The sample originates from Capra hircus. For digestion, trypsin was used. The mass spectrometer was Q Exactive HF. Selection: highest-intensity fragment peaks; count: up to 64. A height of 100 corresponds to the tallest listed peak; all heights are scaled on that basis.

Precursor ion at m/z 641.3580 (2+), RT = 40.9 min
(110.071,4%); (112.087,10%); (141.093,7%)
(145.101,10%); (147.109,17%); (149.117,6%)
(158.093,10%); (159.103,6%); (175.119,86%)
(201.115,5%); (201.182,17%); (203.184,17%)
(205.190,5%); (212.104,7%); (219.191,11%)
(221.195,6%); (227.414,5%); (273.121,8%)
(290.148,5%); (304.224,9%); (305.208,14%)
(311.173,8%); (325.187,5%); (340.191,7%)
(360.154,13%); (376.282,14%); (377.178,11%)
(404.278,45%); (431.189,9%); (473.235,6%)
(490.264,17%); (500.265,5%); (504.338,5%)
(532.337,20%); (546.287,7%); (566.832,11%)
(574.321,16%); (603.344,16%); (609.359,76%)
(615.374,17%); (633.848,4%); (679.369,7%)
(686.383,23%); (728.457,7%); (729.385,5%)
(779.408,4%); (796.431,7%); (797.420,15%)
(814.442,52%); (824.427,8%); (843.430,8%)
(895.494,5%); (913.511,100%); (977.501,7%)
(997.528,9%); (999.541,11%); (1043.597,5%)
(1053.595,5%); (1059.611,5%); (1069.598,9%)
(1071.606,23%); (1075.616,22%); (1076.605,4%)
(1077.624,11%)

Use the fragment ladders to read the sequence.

With m/z 641.3580 and charge 2+, the precursor has a neutral mass of 1280.701 Da.

y-ion series, C-terminus onward, starting at 19.018 (water plus a proton):
y1 175.119: +156.101 = R
y2 290.148: +115.029 = D
y3 377.178: +87.030 = S
y4 490.264: +113.086 = L/I
y5 603.344: +113.080 = L/I
Step from the last y ion to MH+: 678.36 = a gap (residues unknown)

b fragments, read from the N-terminus, starting with one proton (1.007):
b1 404.278: +403.271 = V with the terminal +304.21
b2 532.337: +128.059 = Q
b3 679.369: +147.032 = M(+15.99)

This spectrum was matched to [iTRAQ8plex]-VQM[Oxidation]LLSDR, which has a computed mass of 1280.707 Da. The steps do not tell L from I, so the letters chosen there are not shown by the ladders.

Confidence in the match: confident, 99%
Marked peaks: 112.087 imm(R-NH3); 158.093 y(1)-NH3; 175.119 y(1); 273.121 y(2)-NH3; 290.148 y(2); 360.154 y(3)-NH3; 376.282 a(1); 377.178 y(3); 404.278 b(1); 473.235 y(4)-NH3; 490.264 y(4); 504.338 a(2); 532.337 b(2); 603.344 y(5); 609.359 parent-CH4SO++; 615.374 b(3)-CH4SO; 679.369 b(3); 686.383 y(6)-CH4SO; 728.457 b(4)-CH4SO; 814.442 y(7)-CH4SO; 1043.597 b(7)-CH4SO